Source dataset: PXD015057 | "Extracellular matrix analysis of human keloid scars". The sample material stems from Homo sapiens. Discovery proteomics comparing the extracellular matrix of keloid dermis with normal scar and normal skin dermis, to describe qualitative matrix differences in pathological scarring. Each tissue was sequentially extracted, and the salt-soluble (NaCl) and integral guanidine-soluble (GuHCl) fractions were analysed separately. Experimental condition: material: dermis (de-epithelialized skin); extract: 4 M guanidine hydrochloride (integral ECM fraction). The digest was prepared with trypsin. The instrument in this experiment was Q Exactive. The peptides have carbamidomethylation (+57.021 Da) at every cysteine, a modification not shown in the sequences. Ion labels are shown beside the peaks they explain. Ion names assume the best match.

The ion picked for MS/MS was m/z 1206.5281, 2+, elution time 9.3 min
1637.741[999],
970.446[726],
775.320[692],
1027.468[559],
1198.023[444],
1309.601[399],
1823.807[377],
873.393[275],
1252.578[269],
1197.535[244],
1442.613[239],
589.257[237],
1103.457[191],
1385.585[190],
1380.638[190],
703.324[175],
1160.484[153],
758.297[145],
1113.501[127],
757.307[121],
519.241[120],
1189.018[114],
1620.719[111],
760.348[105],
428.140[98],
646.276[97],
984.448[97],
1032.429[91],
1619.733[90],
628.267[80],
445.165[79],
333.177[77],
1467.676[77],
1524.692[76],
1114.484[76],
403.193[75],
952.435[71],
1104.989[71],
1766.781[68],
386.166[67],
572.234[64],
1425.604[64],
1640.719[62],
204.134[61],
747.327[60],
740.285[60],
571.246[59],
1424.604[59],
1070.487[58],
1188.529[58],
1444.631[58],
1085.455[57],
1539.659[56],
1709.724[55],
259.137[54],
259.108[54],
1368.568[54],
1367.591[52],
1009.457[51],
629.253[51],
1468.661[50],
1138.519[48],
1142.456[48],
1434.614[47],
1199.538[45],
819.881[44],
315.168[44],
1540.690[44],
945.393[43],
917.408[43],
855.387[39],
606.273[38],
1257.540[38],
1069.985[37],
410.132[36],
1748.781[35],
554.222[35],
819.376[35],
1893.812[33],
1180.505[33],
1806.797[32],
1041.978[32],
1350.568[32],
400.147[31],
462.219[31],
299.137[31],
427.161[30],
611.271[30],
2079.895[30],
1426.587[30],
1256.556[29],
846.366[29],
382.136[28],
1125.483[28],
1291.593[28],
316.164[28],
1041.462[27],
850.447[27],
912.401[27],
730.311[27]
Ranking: no reliable match